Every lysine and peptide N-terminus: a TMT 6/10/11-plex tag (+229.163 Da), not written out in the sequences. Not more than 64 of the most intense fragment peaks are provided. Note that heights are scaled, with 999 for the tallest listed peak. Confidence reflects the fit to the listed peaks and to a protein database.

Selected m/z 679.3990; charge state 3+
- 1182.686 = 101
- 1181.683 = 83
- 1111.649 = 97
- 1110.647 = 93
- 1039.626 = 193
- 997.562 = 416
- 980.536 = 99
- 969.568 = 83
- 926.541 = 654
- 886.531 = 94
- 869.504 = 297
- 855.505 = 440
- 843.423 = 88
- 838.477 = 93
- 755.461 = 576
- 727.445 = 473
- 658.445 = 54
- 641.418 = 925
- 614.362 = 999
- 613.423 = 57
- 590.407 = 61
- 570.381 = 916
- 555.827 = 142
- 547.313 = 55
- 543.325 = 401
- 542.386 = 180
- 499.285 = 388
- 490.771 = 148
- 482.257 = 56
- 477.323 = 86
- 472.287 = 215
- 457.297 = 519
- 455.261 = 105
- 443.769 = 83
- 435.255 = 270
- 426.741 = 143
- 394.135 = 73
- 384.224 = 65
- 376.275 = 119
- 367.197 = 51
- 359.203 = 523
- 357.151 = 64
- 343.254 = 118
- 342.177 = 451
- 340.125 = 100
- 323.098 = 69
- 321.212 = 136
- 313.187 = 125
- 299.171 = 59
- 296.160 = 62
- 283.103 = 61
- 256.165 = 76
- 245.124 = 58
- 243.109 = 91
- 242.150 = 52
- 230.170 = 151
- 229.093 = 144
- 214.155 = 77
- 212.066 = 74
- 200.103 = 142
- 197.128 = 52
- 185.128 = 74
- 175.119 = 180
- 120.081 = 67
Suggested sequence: LNLANNQLAQIAALPSR, firm
Modified residues: only the fixed ones
Molecular formula: C86[13C]4H155N26[15N]O26
Calculated mass: 2035.1741 Da
Precursor error: +0.5 ppm
Matched intensity: 81%
Bond coverage: 15 of 16
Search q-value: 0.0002
Observed mass: 2035.175 Da
Fragment annotation: 175.119 is y(1), 185.128 is LA internal, 200.103 is AQ internal, 214.155 is QL-CO internal, 229.093 is NN internal, 230.170 is intact tag, 242.150 is QL internal, 243.109 is NQ internal, 245.124 is y(2)-NH3, 256.165 is IAA internal, 299.171 is y(6)-NH3(2+), 313.187 is QLA internal, 342.177 is y(3)-NH3, 343.254 is b(1), 357.151 is NNQ internal, 359.203 is y(3), 384.224 is AQIA internal, 455.261 is y(4)-NH3, 457.297 is b(2), 472.287 is y(4), 542.386 is a(3), 543.325 is y(5), 570.381 is b(3), 613.423 is a(4), 614.362 is y(6), 641.418 is b(4), 727.445 is y(7), 755.461 is b(5), 838.477 is y(8)-NH3, 855.505 is y(8), 869.504 is b(6), 926.541 is y(9), 969.568 is a(7), 980.536 is b(7)-NH3, 997.562 is b(7), 1039.626 is y(10), 1110.647 is b(8), 1111.649 is b(8) M+1, 1181.683 is b(9), 1182.686 is b(9) M+1

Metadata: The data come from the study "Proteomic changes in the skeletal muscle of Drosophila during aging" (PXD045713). This one is from Drosophila melanogaster. Sample details: run type: fraction series; strain: w1118; material: thorax (skeletal muscle), male; mixed conditions: age 1 week and 8 weeks; fraction: 10. Cleaved with trypsin. Tandem mass spectra were obtained on Orbitrap Fusion by means of HCD fragmentation.